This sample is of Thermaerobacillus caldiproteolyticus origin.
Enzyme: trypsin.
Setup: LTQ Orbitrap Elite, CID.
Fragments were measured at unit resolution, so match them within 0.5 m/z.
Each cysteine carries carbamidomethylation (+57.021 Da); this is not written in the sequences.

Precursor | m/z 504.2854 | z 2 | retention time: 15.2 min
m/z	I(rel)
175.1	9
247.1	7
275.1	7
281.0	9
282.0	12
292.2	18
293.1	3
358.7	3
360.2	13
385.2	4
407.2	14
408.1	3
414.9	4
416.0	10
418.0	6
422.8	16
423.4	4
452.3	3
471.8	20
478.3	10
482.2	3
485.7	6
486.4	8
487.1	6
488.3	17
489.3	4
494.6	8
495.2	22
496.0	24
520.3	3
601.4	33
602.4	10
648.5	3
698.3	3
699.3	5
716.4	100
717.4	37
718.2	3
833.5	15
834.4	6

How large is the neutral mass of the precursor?
Neutral mass: 1006.556 Da; formula: (m/z − 1.00728) × 2.

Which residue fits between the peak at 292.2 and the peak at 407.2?
Spacing 115.0 -> aspartate (D), residue mass 115.0.

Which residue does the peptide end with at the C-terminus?
R, that is, arginine.

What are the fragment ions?
y6 at 716.4, y6 13C at 717.4, y5 at 601.4, precursor-H2O 2+ at 495.2, b2 at 292.2, y4 at 488.3, y7 2+ at 422.8, b7 at 833.5, b3 at 407.2, y3 at 360.2, y5 13C at 602.4, y1 at 175.1, b2-NH3 at 275.1, b7 13C at 834.4, y6-NH3 at 699.3, y4 13C at 489.3, b4 at 520.3, b3 13C at 408.1, b5 at 648.5, y6 2+ at 358.7

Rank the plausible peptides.
YKDLQGKR - 0.99